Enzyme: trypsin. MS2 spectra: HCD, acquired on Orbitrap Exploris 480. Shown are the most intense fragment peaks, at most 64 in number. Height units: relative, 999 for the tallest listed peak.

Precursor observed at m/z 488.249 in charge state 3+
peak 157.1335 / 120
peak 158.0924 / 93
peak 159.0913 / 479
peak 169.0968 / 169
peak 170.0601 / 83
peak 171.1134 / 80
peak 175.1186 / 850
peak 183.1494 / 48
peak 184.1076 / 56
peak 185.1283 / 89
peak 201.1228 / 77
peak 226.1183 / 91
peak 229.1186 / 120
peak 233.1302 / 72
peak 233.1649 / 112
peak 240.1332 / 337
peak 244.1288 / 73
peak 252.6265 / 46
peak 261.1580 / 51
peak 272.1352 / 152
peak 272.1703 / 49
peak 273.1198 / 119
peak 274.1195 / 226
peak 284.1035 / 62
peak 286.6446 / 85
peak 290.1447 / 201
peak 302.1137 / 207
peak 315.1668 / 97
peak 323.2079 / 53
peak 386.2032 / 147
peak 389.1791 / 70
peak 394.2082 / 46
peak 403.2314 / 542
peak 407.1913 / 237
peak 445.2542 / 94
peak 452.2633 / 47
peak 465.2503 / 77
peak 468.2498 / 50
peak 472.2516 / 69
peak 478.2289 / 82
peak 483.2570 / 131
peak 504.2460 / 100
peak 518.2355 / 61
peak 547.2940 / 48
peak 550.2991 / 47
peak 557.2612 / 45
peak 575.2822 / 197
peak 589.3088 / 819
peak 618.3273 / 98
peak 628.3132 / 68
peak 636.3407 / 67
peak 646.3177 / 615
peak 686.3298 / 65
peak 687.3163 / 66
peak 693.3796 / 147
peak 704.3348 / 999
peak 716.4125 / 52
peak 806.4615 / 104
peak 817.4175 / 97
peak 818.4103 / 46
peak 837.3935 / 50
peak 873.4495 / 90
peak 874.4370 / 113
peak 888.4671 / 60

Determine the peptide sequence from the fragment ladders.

Since the precursor at m/z 488.249 has charge 3+, its neutral mass is 1461.725 Da.

The y ladder begins at 19.018 (water plus a proton) and is read from the C-terminus:
y1 175.1186: +156.1008 = R
y2 290.1447: +115.0261 = D
y3 403.2314: +113.0867 = L/I
y4 589.3088: +186.0774 = W
y5 704.3348: +115.0260 = D
y6 817.4175: +113.0827 = L/I
y7 888.4671: +71.0496 = A
From the end of the y ladder to the whole peptide (MH+): 574.27 = unidentified residues

From the N-terminus, the b series, with one proton (1.007) as its origin:
b2 244.1288: +243.1215 = a gap that could be D + K, or R + S
b3 407.1913: +163.0625 = Y
b4 504.2460: +97.0547 = P
b5 575.2822: +71.0362 = A
b6 646.3177: +71.0355 = A
b8 874.4370: +228.1193 = a gap that could be D + L/I, or E + V

The steps fix <243.1215>YPAALDWLDR, where a mass stands for residues that they leave open. L stands for leucine or isoleucine, which have the same mass.

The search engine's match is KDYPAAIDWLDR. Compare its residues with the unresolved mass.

The gap of 243.1215 is KD, calculated 243.122.
The whole peptide comes to 1461.725 Da, against 1461.725 measured.

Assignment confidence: very high, 99%
Labelled peaks:
175.1186,y1
290.1447,y2
403.2314,y3
589.3088,y4
704.3348,y5
817.4175,y6
888.4671,y7
244.1288,b2
407.1913,b3
504.2460,b4
252.6265,b4(2+)
575.2822,b5
646.3177,b6
874.4370,b8
158.0924,y1-NH3
272.1352,y2-H2O
273.1198,y2-NH3
386.2032,y3-NH3
286.6446,y4-NH3(2+)
686.3298,y5-H2O
687.3163,y5-NH3
226.1183,b2-H2O
389.1791,b3-H2O
628.3132,b6-H2O
618.3273,a6
157.1335,AI-CO internal
169.0968,PA internal
185.1283,AI internal
201.1228,ID-CO internal
229.1186,ID internal
240.1332,PAA internal
274.1195,DW-CO internal
302.1137,DW internal
159.0913,imm W